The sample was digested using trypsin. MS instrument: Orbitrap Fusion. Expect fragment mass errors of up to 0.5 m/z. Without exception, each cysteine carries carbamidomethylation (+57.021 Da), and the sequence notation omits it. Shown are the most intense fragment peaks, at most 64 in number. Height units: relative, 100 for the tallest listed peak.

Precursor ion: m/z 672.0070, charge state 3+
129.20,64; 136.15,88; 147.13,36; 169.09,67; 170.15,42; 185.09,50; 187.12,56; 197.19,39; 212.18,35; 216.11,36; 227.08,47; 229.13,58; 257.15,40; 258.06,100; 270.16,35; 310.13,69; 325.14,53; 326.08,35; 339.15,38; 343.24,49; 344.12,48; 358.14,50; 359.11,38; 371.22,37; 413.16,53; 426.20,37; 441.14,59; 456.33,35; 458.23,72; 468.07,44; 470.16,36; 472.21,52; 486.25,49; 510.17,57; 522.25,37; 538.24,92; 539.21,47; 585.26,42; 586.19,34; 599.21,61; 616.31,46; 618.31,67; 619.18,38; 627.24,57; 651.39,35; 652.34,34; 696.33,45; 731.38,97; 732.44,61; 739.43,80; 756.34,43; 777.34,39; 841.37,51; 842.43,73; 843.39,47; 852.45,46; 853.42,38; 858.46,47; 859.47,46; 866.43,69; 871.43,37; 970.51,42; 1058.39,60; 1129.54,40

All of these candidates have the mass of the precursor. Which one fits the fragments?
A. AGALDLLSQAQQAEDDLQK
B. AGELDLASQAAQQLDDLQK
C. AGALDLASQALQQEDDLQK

Best fit: B

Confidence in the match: near certain
Fragment assignments: 147.13 y1, 257.15 y2-H2O, 258.06 b3, 599.21 b6, 618.31 y5, 731.38 y6, 756.34 b15++, 859.47 y7, 1129.54 y10